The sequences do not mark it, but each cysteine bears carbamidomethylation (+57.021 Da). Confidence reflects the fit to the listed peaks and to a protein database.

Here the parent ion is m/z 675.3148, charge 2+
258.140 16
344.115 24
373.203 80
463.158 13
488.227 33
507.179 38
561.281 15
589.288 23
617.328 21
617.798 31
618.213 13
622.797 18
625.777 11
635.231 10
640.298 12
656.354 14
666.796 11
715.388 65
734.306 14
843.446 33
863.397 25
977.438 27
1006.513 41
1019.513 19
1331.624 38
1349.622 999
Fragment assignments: 373.203 [y3 +PEK] | 488.227 [y4 +D] | 715.388 [y6 +VK] | 843.446 [y7 +Q] | 1006.513 [y8 +Y] | 589.288 [y10^2+ +GN] | 617.798 [y11^2+ +G] | 344.115 [b4] | 507.179 [b5 +Y] | 635.231 [b6 +Q] | 734.306 [b7 +V] | 258.140 [y2-18] | 618.213 [b6-17] | 666.796 [precursor-17^2+] | 1349.622 [precursor]
Call: DGGNYQVKDPEK [secure]
Calculated mass: 1348.6259 Da
Precursor mass error: -8.0 ppm
Matched intensity: 87%

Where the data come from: Protease: trypsin.